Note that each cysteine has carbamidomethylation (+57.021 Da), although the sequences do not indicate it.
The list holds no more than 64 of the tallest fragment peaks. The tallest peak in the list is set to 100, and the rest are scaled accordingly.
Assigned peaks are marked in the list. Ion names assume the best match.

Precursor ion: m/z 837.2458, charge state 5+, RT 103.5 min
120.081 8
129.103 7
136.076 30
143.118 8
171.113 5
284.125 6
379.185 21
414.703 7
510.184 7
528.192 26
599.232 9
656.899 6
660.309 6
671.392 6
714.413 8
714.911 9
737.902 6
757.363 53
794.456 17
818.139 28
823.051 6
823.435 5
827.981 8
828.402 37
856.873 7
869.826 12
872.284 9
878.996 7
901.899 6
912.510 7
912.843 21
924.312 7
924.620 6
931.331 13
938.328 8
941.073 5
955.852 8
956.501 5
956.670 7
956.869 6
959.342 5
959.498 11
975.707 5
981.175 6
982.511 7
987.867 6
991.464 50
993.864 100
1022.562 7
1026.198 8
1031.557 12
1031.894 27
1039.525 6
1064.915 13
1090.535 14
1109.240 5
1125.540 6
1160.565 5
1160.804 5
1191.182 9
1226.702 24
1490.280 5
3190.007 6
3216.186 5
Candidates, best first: no peptide assigned

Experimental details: Source species: Trichoplusia ni. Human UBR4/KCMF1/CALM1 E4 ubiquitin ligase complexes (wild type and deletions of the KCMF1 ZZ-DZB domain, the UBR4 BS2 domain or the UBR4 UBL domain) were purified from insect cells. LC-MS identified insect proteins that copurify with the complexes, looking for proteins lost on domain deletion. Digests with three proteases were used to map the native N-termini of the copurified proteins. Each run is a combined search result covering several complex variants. Enzyme: trypsin. Spectra from Orbitrap Exploris 480, fragmentation method HCD.